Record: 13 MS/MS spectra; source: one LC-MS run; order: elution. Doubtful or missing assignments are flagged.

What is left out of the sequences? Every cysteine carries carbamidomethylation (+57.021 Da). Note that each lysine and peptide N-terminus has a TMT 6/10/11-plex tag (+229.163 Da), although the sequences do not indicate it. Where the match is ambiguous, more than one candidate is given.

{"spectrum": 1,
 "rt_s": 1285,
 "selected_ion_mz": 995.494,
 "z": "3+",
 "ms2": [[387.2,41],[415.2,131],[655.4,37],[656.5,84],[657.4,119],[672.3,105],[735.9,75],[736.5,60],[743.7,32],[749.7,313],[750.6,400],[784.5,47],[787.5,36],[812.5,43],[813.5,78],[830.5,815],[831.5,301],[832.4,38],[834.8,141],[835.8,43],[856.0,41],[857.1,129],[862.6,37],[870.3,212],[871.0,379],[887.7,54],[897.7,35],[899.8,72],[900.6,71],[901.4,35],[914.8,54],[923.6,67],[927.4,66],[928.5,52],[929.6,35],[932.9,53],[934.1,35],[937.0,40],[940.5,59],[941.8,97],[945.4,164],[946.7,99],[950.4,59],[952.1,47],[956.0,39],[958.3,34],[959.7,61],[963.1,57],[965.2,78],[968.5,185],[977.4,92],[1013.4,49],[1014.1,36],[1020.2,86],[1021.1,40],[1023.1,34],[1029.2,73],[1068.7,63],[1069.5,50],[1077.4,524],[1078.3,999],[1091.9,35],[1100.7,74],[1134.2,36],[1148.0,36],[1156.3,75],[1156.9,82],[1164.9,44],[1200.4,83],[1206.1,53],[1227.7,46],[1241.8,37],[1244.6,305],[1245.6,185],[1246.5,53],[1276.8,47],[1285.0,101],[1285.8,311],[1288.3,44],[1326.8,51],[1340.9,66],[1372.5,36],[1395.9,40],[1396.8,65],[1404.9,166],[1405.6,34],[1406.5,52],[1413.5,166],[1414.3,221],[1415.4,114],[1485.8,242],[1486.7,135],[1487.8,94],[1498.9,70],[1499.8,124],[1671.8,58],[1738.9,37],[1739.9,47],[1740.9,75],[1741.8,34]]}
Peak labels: 830.5 is y10, 1100.7 is y14, 1498.9 is y20, 749.7 is y20^2, 1740.9 is y24, 871.0 is y24^2, 941.8 is b23^2, 977.4 is b24^2, 1077.4 is b27^2, 1404.9 is b36^2, 812.5 is y10-H2O, 968.5 is b9-H2O or b24-H2O^2, 831.5 is y10+i, 1741.8 is y24+i
Proposed sequence: VACSGGAPGAGGAGGAGGAAAAGAGAAGAGASSPGAR as its M+2 isotope [50%]

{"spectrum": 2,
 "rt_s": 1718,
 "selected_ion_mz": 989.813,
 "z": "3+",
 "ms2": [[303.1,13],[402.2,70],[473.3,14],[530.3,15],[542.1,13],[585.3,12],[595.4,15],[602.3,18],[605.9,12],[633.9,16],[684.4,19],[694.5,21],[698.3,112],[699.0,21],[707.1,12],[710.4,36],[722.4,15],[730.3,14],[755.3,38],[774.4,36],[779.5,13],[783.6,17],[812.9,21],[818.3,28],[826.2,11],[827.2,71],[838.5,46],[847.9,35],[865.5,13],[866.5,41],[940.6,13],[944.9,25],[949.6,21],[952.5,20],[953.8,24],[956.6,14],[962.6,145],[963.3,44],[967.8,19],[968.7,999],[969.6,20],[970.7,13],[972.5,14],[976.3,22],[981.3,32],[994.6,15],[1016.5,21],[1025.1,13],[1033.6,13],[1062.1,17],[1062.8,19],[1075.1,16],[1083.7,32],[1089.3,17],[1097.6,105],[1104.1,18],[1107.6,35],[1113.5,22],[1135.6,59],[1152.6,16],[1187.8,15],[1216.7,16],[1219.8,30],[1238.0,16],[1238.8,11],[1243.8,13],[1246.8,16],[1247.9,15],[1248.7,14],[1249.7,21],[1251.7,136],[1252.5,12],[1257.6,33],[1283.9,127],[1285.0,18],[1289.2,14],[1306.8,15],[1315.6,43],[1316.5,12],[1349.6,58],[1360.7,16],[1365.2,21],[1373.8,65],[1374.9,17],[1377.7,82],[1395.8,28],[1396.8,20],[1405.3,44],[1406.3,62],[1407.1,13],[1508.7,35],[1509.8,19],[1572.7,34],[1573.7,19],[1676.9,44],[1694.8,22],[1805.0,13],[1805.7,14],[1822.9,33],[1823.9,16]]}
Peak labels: 1016.5 is y10, 1315.6 is y13, 1572.7 is y16, 1135.6 is y21^2, 1219.8 is y23^2, 1283.9 is y25^2, 402.2 is b2, 698.3 is b6, 755.3 is b7, 1395.8 is b11, 1508.7 is b12, 1822.9 is b16, 976.3 is b17^2, 1097.6 is b20^2, 1249.7 is b10-NH3, 1377.7 is b11-H2O, 1316.5 is y13+i, 1396.8 is b11+i, 1509.8 is b12+i, 1573.7 is y16+i, 1823.9 is b16+i
Proposed sequence: GDAGPAGPKGEP(+15.99)GSP(+15.99)GENGAP(+15.99)GQM(+15.99)GPR [50%]; alternatively GDAGPAGPKGEP(+15.99)GSP(+15.99)GENGAP(+15.99)GQMGP(+15.99)R [20%]

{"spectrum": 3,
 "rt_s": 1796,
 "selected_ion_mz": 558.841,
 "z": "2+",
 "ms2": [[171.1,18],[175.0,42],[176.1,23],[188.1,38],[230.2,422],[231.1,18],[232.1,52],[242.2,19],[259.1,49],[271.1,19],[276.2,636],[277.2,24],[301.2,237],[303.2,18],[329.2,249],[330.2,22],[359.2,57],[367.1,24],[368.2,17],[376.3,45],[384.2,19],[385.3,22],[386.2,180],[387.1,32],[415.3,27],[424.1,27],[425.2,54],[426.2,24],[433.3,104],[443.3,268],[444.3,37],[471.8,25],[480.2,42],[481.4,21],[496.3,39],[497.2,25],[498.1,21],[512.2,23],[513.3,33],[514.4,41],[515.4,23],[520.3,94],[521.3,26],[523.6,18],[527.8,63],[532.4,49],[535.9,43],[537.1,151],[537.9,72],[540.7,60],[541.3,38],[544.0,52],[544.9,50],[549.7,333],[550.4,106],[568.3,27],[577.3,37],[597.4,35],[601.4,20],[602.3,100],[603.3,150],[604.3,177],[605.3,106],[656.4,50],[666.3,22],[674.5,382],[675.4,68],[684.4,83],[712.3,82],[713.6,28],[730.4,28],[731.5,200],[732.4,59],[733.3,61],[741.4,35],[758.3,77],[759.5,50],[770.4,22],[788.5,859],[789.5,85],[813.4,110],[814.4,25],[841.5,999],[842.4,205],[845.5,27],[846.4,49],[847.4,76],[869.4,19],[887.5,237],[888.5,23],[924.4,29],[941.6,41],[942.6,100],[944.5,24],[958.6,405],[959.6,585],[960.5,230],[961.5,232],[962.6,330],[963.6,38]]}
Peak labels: 376.3 is y1, 433.3 is y2, 520.3 is y3, 577.3 is y4, 674.5 is y5, 731.5 is y6, 788.5 is y7, 329.2 is b1, 386.2 is b2, 443.3 is b3, 597.4 is b5, 684.4 is b6, 741.4 is b7, 770.4 is y7-H2O, 425.2 is b3-H2O, 666.3 is b6-H2O, 301.2 is a1, 549.7 is parent-H2O^2, 387.1 is b2+i, 444.3 is b3+i, 521.3 is y3+i, 675.4 is y5+i, 732.4 is y6+i, 789.5 is y7+i
Proposed sequence: VGGPGSGK [99%]

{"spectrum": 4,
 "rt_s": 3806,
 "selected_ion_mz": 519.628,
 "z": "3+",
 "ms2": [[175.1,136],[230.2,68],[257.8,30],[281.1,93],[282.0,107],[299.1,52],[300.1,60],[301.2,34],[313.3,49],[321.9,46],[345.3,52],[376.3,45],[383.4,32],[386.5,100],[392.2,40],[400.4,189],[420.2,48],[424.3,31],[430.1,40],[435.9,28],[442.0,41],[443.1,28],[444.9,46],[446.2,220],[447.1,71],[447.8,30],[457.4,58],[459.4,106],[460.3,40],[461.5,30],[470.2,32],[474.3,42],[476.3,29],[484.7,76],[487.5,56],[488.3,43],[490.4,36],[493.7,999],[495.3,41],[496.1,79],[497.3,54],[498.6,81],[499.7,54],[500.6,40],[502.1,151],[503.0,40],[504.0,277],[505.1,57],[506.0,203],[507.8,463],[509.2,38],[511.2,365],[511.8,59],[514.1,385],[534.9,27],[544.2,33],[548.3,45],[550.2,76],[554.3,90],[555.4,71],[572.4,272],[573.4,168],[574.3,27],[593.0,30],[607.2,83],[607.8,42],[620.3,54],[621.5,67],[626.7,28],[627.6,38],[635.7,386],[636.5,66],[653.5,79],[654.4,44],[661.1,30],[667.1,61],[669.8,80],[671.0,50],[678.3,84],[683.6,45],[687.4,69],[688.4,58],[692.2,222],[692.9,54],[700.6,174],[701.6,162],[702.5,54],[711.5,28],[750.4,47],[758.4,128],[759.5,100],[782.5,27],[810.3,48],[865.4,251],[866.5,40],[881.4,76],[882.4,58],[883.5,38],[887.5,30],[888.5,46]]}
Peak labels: 175.1 is y1, 345.3 is y3, 459.4 is y4, 572.4 is y5, 687.4 is y6, 758.4 is y7, 887.5 is y8, 386.5 is b1, 400.4 is b5^2, 607.2 is b9^2, 635.7 is b10^2, 692.2 is b11^2, 493.7 is y9^2 or b7^2, 554.3 is b3-NH3 or y5-H2O, 460.3 is y4+i
Proposed sequence: RQGVEADINGLR [99%]

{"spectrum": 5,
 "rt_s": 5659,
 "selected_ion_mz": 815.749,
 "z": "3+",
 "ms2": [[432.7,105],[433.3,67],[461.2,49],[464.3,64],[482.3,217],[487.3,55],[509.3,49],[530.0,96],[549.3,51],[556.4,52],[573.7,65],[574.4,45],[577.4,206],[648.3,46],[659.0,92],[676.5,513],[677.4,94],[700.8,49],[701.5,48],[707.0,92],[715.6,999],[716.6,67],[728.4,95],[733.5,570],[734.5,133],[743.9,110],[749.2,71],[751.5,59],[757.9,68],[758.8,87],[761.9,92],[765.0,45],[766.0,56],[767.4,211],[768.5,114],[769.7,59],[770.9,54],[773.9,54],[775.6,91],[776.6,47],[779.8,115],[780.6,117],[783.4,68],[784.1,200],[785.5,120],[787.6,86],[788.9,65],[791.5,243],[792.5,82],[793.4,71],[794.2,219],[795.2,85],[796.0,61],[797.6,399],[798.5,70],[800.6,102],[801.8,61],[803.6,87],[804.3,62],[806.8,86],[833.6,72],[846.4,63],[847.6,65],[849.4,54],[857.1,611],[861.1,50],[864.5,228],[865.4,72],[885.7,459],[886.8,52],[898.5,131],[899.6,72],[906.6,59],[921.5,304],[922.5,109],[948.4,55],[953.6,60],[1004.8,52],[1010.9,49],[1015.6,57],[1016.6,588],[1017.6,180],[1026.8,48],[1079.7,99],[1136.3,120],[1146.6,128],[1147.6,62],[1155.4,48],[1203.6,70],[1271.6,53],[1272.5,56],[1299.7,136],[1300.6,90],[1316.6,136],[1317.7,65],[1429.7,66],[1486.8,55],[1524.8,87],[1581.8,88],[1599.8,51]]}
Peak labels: 482.3 is y4, 767.4 is y7, 864.5 is y8, 432.7 is y8^2, 921.5 is y9, 461.2 is y9^2, 1146.6 is y11, 1203.6 is y12, 1316.6 is y13, 659.0 is y13^2, 1429.7 is y14, 715.6 is y14^2, 1486.8 is y15, 743.9 is y15^2, 1599.8 is y16, 800.6 is y16^2, 857.1 is y17^2, 885.7 is y18^2, 577.4 is b3, 676.5 is b4, 733.5 is b5, 1016.6 is b8, 1299.7 is b11, 1524.8 is b13, 1581.8 is b14, 1079.7 is b20^2, 1136.3 is b21^2, 549.3 is a3, 791.5 is b14^2 or y16-H2O^2, 677.4 is b4+i, 734.5 is b5+i, 768.5 is y7+i, 865.4 is y8+i, 922.5 is y9+i, 1017.6 is b8+i, 1147.6 is y11+i, 1300.6 is b11+i, 1317.7 is y13+i
Proposed sequence: SFIVGP(+15.99)P(+15.99)GP(+15.99)P(+15.99)GPQGPP(+15.99)GDGHLR [70%]

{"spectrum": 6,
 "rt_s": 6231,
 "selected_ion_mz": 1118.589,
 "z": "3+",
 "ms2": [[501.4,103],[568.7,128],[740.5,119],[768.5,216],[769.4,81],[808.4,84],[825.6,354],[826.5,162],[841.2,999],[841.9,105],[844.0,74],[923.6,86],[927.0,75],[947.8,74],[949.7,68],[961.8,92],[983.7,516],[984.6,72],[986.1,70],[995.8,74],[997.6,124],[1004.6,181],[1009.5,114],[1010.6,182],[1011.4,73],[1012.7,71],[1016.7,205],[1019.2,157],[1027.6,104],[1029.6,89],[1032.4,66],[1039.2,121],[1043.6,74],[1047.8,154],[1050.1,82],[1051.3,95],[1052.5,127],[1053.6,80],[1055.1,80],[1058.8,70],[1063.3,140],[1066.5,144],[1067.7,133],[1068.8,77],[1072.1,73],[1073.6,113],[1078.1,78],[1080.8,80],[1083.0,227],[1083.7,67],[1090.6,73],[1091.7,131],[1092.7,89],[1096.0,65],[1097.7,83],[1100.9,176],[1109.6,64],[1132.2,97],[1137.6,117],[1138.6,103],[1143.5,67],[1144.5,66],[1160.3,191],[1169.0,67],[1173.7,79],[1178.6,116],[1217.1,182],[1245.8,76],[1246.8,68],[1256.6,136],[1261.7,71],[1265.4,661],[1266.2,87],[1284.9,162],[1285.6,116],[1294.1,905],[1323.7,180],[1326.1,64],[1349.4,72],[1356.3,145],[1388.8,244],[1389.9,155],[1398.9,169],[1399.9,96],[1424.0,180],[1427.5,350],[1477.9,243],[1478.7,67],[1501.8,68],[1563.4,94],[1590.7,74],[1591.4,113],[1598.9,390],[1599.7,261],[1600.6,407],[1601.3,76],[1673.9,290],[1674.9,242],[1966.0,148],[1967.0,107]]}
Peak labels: 1009.5 is y11, 1066.5 is y12, 1137.6 is y13, 1323.7 is y15, 841.2 is y16^2, 927.0 is y18^2, 1966.0 is y19, 983.7 is y19^2, 1019.2 is y20^2, 1047.8 is y21^2, 1083.0 is y22^2, 1160.3 is y24^2, 1477.9 is y31^2, 825.6 is b7, 1388.8 is b14, 1501.8 is b15, 1673.9 is b17, 1590.7 is b32^2, 808.4 is y9-NH3, 740.5 is a6, 501.4 is b3 or y5, 768.5 is b6 or y8, 1265.4 is y26^2 or b24^2, 1284.9 is b25-H2O^2 or y27-H2O^2, 1294.1 is y27^2 or b25^2, 1398.9 is y29^2 or b27^2, 1427.5 is y30^2 or b28^2, 826.5 is b7+i, 1138.6 is y13+i, 1389.9 is b14+i, 1674.9 is b17+i, 1967.0 is y19+i
Proposed sequence: GLTGPIGPP(+15.99)GPAGAP(+15.99)GDKGEAGPSGPP(+15.99)GPTGAR [35%]; alternatively GLTGPIGPP(+15.99)GPAGAP(+15.99)GDKGEAGP(+15.99)SGPPGPTGAR [20%]; alternatively GLTGP(+15.99)IGPPGPAGAP(+15.99)GDKGEAGPSGPP(+15.99)GPTGAR [5%]

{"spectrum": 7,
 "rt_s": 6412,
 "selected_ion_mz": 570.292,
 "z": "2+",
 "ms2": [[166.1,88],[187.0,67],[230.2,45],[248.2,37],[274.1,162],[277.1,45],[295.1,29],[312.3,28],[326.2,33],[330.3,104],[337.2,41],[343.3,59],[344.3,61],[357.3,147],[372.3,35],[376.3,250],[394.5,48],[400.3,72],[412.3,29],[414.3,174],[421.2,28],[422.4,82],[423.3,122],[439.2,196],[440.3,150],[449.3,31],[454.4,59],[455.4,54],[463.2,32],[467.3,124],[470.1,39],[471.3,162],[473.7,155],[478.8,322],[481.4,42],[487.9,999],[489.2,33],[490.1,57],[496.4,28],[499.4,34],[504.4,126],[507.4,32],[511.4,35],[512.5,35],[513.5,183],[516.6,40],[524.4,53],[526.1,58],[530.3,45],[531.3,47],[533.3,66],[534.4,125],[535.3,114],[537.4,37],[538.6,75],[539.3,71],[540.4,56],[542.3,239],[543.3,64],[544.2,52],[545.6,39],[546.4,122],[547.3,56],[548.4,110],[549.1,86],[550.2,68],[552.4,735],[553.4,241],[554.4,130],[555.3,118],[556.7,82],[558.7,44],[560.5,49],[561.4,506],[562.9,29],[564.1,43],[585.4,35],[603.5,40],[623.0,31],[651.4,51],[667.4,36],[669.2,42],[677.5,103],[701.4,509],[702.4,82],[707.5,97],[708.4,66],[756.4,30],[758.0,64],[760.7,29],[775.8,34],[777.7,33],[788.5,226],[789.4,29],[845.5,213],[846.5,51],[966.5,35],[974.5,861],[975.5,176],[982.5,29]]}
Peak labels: 166.1 is y1, 295.1 is y2, 439.2 is y4, 669.2 is y6, 343.3 is b1, 471.3 is b2, 701.4 is b4, 788.5 is b5, 845.5 is b6, 974.5 is b7, 421.2 is y4-H2O, 561.4 is parent-H2O^2, 702.4 is b4+i, 789.4 is b5+i, 846.5 is b6+i, 975.5 is b7+i
Proposed sequence: LQTESGEF [99%]

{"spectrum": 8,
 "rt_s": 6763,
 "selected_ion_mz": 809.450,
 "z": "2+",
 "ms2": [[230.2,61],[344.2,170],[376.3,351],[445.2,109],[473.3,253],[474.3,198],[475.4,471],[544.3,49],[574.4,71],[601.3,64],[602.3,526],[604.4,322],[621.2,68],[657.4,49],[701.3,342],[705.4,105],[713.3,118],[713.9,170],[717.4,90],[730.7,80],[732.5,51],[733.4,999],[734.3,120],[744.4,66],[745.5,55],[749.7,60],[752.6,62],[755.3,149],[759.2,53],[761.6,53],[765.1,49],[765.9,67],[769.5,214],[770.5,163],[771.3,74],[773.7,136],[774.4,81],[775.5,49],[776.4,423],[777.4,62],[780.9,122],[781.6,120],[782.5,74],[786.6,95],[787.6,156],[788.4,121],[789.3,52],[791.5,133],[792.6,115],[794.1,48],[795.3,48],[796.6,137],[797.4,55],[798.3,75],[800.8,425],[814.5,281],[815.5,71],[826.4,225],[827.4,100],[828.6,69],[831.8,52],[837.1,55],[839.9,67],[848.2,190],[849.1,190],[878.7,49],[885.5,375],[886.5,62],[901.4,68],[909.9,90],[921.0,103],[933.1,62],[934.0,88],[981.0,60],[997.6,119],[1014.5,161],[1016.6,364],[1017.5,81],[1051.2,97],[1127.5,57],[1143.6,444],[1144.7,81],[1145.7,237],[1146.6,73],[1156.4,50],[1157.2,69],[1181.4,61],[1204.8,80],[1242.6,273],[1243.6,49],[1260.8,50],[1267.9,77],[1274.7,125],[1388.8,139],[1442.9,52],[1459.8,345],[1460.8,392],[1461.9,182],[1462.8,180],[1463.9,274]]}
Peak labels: 376.3 is y1, 475.4 is y2, 604.4 is y3, 717.4 is y4, 814.5 is y5, 885.5 is y6, 1016.6 is y7, 1145.7 is y8, 1274.7 is y9, 344.2 is b1, 473.3 is b2, 602.3 is b3, 733.4 is b4, 901.4 is b6, 1014.5 is b7, 1143.6 is b8, 1242.6 is b9, 796.6 is y5-H2O, 997.6 is b7-NH3, 445.2 is a2, 574.4 is a3, 705.4 is a4, 800.8 is parent-H2O^2, 734.3 is b4+i, 797.4 is y5-H2O+i, 815.5 is y5+i, 886.5 is y6+i, 1017.5 is y7+i, 1144.7 is b8+i, 1146.6 is y8+i, 1243.6 is b9+i
Proposed sequence: NEEMAPIEVK [99%]

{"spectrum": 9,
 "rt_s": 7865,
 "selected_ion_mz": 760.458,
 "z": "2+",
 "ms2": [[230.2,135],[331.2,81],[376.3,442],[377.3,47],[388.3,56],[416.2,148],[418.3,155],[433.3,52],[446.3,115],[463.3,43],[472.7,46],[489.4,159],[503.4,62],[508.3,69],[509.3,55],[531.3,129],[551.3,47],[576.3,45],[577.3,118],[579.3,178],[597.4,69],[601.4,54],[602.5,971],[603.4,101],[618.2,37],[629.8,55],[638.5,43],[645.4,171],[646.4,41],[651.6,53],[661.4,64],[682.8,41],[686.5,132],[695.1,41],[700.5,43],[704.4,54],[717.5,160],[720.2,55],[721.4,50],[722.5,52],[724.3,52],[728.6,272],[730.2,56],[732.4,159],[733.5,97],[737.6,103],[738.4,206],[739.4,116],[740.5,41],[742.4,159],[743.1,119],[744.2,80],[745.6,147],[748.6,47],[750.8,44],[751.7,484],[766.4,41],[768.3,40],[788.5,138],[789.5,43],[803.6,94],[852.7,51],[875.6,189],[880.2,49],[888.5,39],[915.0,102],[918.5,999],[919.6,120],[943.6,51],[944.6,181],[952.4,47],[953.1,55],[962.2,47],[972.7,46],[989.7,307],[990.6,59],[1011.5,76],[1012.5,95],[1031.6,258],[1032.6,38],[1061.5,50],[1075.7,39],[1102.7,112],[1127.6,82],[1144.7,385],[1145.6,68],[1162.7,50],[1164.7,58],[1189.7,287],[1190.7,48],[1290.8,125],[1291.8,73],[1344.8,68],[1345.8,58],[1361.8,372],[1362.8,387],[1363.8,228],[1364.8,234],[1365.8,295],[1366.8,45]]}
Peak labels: 376.3 is y1, 489.4 is y2, 602.5 is y3, 717.5 is y4, 788.5 is y5, 875.6 is y6, 989.7 is y7, 1102.7 is y8, 1189.7 is y9, 331.2 is b1, 418.3 is b2, 531.3 is b3, 645.4 is b4, 732.4 is b5, 803.6 is b6, 918.5 is b7, 1031.6 is b8, 1144.7 is b9, 700.5 is y4-NH3, 972.7 is y7-NH3, 1127.6 is b9-NH3, 503.4 is a3, 704.4 is a5, 751.7 is parent-H2O^2, 377.3 is y1+i, 603.4 is y3+i, 646.4 is b4+i, 733.5 is b5+i, 789.5 is y5+i, 919.6 is b7+i, 990.6 is y7+i, 1032.6 is b8+i, 1145.6 is b9+i, 1190.7 is y9+i
Proposed sequence: TSLNSADLLK [99%]

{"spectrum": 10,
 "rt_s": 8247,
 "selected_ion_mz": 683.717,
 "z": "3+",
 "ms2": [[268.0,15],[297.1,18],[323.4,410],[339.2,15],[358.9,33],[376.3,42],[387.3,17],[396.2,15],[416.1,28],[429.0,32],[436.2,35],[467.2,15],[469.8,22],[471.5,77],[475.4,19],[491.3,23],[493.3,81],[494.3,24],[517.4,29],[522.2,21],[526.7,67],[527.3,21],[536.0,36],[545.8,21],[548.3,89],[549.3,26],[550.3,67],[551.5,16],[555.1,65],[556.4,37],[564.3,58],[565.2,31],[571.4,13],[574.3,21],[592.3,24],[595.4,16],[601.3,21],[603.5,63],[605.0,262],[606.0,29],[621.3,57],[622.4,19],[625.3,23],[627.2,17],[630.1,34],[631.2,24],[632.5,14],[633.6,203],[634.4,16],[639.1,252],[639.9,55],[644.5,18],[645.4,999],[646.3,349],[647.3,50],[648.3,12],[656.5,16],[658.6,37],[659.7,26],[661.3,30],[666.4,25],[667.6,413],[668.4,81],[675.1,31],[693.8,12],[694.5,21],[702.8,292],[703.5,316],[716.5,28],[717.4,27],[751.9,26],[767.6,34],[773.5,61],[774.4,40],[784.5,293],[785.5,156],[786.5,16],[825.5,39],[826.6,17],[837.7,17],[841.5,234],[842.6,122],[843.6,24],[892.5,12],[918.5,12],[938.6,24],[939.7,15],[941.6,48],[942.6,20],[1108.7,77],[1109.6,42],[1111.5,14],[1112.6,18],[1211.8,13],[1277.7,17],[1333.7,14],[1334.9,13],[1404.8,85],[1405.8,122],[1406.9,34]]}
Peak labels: no ion series assigned
Proposed sequence: unidentified

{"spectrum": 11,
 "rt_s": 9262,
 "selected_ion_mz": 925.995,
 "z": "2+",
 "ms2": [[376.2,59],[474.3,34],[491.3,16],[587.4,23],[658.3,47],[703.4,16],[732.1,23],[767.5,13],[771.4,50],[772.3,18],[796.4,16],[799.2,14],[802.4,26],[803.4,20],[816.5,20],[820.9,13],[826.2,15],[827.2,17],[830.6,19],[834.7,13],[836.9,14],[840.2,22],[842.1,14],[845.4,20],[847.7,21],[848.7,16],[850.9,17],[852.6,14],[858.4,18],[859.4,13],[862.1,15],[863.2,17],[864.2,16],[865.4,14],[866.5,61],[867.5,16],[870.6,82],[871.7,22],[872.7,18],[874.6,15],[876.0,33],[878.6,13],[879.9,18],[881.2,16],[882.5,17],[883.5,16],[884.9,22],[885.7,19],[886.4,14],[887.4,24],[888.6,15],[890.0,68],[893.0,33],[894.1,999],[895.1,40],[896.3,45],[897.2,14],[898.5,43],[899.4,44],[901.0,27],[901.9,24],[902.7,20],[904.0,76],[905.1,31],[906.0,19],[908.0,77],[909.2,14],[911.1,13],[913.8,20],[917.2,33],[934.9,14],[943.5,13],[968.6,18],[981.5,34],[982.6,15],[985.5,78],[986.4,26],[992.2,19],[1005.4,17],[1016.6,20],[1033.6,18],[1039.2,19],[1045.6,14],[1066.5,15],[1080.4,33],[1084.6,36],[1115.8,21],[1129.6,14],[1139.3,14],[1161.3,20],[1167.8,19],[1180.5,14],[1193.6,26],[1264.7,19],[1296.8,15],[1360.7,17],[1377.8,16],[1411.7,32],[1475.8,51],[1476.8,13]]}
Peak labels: 376.2 is y1, 866.5 is y5, 981.5 is y6, 1080.4 is y7, 1193.6 is y8, 587.4 is b3, 658.3 is b4, 771.4 is b5, 870.6 is b6, 985.5 is b7, 1084.6 is b8, 1475.8 is b11, 772.3 is b5+i, 867.5 is y5+i, 871.7 is b6+i, 982.6 is y6+i, 986.4 is b7+i, 1476.8 is b11+i
Proposed sequence: DELALVDVM(+15.99)EDK [99%]

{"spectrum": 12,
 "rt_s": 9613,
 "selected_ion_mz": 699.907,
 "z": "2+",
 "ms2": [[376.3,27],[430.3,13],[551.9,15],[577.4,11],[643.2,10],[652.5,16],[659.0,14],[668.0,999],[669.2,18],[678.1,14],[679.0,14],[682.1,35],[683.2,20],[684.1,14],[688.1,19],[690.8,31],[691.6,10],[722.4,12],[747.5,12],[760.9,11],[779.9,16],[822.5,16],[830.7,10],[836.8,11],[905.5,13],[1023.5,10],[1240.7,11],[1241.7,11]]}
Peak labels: 376.3 is y1, 690.8 is parent-H2O^2
Proposed sequence: SLM(+15.99)GLFEK [55%]; alternatively SLGM(+15.99)IFEK [5%]

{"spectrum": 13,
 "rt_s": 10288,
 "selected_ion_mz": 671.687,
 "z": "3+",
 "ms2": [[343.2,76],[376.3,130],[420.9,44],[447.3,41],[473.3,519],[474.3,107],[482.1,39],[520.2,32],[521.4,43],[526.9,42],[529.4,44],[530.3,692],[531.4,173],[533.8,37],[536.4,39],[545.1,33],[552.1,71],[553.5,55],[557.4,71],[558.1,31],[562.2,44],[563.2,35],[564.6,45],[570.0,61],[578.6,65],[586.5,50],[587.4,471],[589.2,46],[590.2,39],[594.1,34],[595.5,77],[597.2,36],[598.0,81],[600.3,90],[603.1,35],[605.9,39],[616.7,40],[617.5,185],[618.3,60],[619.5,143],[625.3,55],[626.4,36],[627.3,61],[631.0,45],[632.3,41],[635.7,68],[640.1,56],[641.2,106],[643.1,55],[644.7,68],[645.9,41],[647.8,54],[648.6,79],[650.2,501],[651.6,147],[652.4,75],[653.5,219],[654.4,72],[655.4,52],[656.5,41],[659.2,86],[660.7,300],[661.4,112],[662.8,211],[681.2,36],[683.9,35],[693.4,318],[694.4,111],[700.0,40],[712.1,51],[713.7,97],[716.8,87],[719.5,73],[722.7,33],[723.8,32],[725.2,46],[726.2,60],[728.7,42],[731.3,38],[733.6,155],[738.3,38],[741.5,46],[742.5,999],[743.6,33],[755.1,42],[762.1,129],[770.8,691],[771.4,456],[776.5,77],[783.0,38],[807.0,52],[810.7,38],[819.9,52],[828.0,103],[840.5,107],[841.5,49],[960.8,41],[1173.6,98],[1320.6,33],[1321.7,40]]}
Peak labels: 376.3 is y1, 473.3 is y2, 530.3 is y3, 693.4 is y4, 840.5 is y5, 619.5 is y10^2, 776.5 is b4, 1173.6 is b9, 587.4 is b9^2, 1320.6 is b10, 660.7 is b10^2, 742.5 is b11^2, 770.8 is b12^2, 762.1 is b12-H2O^2, 521.4 is a2, 474.3 is y2+i, 531.4 is y3+i, 694.4 is y4+i, 841.5 is y5+i
Proposed sequence: W(+3.99)ELNPGDGAFYGPK [80%]

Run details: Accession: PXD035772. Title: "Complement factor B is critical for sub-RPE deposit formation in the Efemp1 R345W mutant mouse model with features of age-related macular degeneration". The sample was obtained from Mus musculus. The protease used was trypsin. Instrument: Orbitrap Fusion Lumos; fragmentation: CID. Fragments were measured at unit resolution, so match them within 0.5 m/z.